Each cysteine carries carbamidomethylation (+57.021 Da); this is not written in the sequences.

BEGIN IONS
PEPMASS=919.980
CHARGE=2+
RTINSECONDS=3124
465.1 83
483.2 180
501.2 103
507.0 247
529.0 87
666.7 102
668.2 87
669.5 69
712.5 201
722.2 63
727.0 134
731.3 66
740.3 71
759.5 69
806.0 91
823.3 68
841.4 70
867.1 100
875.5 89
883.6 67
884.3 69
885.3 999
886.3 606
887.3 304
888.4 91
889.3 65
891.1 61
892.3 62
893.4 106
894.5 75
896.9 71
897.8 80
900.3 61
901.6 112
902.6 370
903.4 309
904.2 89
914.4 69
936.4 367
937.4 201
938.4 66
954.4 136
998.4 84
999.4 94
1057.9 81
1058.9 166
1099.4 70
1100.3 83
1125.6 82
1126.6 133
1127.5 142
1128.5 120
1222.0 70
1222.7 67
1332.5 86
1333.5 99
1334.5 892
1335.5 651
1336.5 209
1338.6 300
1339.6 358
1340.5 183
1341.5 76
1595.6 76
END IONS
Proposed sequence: SATVAAPAATIPGPCMVPK
Match confidence: 0.90
Formula: C80H135N21O24S2; Observed mass: 1837.945 Da; Residues the ladder does not order: S1-A6, P7-A9, P12-G13, P14-V17, P18-K19
Peaks accounted for: y8 885.3 | y8 isotope 886.3 | b11-H2O 936.4 | y13 1338.6 | b11-H2O isotope 937.4 | b6-H2O 483.2 | b11 954.4 | b6 501.2 | y9 998.4 | b17 1595.6 | b9 740.3 | b10 841.4 | y10 1099.4 | b10-H2O 823.3 | y6 731.3 | b9-H2O 722.2

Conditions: The digestion used trypsin. Fragmentation: CID. Fragment masses are of low resolution, good to about 0.5 m/z.